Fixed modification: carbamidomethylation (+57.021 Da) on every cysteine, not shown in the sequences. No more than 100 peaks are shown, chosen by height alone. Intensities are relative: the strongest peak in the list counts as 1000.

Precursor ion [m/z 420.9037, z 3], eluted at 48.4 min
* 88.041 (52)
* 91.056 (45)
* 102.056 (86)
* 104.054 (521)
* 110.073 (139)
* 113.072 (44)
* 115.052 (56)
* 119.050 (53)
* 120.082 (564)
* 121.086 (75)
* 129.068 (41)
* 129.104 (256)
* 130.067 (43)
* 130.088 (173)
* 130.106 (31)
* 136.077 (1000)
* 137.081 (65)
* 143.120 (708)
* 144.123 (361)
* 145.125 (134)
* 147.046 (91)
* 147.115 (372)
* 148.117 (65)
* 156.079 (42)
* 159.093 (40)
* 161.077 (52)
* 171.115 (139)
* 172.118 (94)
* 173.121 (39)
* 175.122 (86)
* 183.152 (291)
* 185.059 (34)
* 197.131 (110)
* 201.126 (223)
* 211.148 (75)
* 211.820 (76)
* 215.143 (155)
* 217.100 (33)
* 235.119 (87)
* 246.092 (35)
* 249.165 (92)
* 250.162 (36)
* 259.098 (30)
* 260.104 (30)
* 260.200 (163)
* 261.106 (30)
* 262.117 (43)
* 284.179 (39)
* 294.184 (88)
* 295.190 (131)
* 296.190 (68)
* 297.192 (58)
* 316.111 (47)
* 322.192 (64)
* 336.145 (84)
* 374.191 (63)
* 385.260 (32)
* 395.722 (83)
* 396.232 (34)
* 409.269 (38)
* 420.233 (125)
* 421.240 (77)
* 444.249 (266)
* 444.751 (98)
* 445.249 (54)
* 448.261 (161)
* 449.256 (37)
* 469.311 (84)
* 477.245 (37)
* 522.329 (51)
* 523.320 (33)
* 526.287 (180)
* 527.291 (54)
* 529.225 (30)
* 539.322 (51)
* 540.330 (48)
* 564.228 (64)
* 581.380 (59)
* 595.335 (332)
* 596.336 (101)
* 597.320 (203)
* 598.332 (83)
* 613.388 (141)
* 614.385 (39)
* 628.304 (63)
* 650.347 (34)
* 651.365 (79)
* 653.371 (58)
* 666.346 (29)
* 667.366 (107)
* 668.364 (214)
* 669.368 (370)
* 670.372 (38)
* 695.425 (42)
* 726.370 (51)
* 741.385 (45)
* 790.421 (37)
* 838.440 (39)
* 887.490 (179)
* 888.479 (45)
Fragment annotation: 147.12 is y(1) +K | 260.20 is y(2) +I | 522.33 is y(4) +YV | 653.37 is y(5) +M | 395.72 is y(6)^2 +H | 887.49 is y(7) +P | 444.25 is y(7)^2 | 129.10 is y(1)-H2O | 130.09 is y(1)-NH3 | 529.23 is PHMY internal | 741.39 is PHMYVI internal | 104.05 is Imm-M | 110.07 is Imm-H | 136.08 is Imm-Y | 130.11 is y(1)-H2O+i | 137.08 is Imm-Y+i | 148.12 is y(1)+i | 444.75 is y(7)^2+i | 445.25 is y(7)^2+2i
Match: YPLPHMYVIK, almost certain
Bonds covered: 6 of 9; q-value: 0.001; Protein: Succinate dehydrogenase [ubiquinone] iron-sulfur subunit, mitochondrial (SDHB, P21912); Species: Homo sapiens; Measured neutral mass: 1259.689 Da; Specificity: one end was not made by the enzyme

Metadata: The sample was obtained from Homo sapiens. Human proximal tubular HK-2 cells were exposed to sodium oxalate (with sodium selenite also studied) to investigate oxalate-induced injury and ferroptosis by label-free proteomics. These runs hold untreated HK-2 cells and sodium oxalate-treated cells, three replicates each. Sample conditions: strain: HK-2; material: cells. The peptides result from digestion with trypsin. Mass spectrometer Q Exactive, fragmentation HCD.